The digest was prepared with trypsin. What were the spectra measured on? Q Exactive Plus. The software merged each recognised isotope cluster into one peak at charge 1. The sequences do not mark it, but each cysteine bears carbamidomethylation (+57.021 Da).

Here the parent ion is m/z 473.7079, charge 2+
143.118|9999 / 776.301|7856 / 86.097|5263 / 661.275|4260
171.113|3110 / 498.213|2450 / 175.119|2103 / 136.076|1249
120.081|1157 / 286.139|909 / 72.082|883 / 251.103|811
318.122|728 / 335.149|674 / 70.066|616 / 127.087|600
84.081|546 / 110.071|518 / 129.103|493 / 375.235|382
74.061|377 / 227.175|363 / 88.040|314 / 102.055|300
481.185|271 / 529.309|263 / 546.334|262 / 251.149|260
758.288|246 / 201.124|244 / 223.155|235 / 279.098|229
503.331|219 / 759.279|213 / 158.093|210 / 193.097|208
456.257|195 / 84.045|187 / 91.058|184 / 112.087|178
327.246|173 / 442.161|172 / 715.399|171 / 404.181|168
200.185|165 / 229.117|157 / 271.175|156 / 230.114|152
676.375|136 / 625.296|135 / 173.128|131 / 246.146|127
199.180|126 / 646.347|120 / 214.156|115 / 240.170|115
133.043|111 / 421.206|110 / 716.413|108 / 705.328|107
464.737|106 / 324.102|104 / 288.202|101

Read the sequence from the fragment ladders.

From precursor m/z 473.7079 and charge 2+, the neutral mass comes to 945.401 Da.

y series | from C-terminus | start H2O + H+ (19.018):
y1 175.119: +156.101 = R
y2 335.149: +160.030 = C(+57.02)
y3 498.213: +163.064 = Y
y4 661.275: +163.062 = Y
y5 776.301: +115.026 = D
From the last y ion to the intact peptide (MH+): 170.11 = a gap consistent with A + V, or G + L/I

b series read N-terminus first; origin at a proton (1.007):
b2 171.113: +170.106 = a gap consistent with A + V, or G + L/I
b3 286.139: +115.026 = D

From these steps alone: <170.106>DYYCR.

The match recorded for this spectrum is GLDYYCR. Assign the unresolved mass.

170.106: GL, 170.106 by calculation
Its calculated mass is 945.401 Da, and the precursor gives 945.401.

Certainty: confident, 99%
Peak identities: 86.097 = imm L/I; 88.040 = imm D; 112.087 = imm R-NH3; 133.043 = imm C(cam); 136.076 = imm Y; 143.118 = a2; 158.093 = y1-NH3; 171.113 = b2; 175.119 = y1; 201.124 = internal-LD-CO; 229.117 = internal-LD; 251.103 = internal-DY-CO; 279.098 = internal-DY; 286.139 = b3; 318.122 = y2-NH3; 324.102 = internal-YC; 335.149 = y2; 442.161 = internal-DYY; 481.185 = y3-NH3; 498.213 = y3; 661.275 = y4; 758.288 = y5-H2O; 759.279 = y5-NH3; 776.301 = y5